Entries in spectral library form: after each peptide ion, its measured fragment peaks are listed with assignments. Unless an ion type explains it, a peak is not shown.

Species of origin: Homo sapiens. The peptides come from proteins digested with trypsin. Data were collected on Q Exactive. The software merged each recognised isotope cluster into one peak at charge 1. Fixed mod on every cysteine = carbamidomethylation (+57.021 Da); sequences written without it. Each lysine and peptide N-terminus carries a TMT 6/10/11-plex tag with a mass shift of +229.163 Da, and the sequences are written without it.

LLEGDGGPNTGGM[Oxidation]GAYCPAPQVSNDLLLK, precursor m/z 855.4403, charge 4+
133.0426/60 = imm C(cam)
136.0754/152 = imm Y
141.1018/19 = int(PA-CO)
169.0966/30 = int(PA)
198.1232/54 = int(PQ-CO)
202.0819/18 = int(SN)
205.0634/19 = int(GM[Oxidation])
212.1023/41 = int(PN)
226.1176/404 = int(PQ)
230.1696/257 = intact tag
262.0847/18 = int(GGM[Oxidation])
269.1227/17 = int(GPN)
276.1004/26 = int(M[Oxidation]GA)
292.1280/25 = int(GAY)
317.1076/50 = int(SND)
324.1001/54 = int(YC)
325.1859/172 = int(PQV)
326.1452/35 = int(GGPN)
329.1266/161 = int(CPA)
343.2528/123 = b1
376.2744/801 = y1
394.2072/53 = int(PAPQ)
412.2175/52 = int(PQVS)
456.3372/126 = b2
489.3583/1000 = y2
493.2758/19 = int(PAPQV)
585.3793/221 = b3
602.4419/618 = y3
641.2863/93 = int(PQVSND)
642.4001/37 = b4
678.4055/92 = y10^2
715.5250/298 = y4
757.4270/366 = b5
814.4497/226 = b6
830.5499/102 = y5
843.4761/20 = a7
853.4636/118 = b7-H2O
871.4697/795 = b7
944.5952/137 = y6
1014.6028/19 = y7-NH3
1031.6259/307 = y7
1054.5697/24 = a9
1082.5643/366 = b9
1130.6963/136 = y8
1155.6155/19 = a10
1165.6023/186 = b10-H2O
1183.6123/375 = b10
1223.6176/79 = b11-NH3
1240.6318/48 = b11
1297.6587/135 = b12
1355.8053/238 = y10
1426.6702/176 = b13-H2O
1444.6768/17 = b13
1484.6906/166 = b14-NH3
1554.7321/181 = b15-H2O
Confidence in the match: confident

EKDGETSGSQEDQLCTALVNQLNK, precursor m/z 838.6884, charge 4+
133.0426/27 = imm C(cam)
230.1696/409 = intact tag
244.0921/41 = int(DQ)
376.2747/531 = y1
490.3178/380 = y2
509.2824/58 = b5^2
603.3986/373 = y3
714.4324/34 = y4-NH3
731.4590/102 = y4
828.4780/74 = y5-NH3
831.4941/261 = b3
845.5017/430 = y5
927.5433/46 = y6-NH3
944.5702/188 = y6
1040.6251/28 = y7-NH3
1057.6512/35 = y7
1118.6060/91 = b6
1205.6414/148 = b7
1262.6594/198 = b8
1331.6794/89 = b9-H2O
1349.6918/275 = b9
1449.7539/83 = a10
1477.7491/508 = b10
1606.7927/462 = b11
1703.8114/95 = b12-H2O
1721.8188/910 = b12
1821.8807/113 = a13
1849.8765/1000 = b13
1944.9554/37 = b14-H2O
1962.9589/405 = b14
2206.0259/61 = b16-H2O
2295.0740/38 = b17
Confidence in the match: confident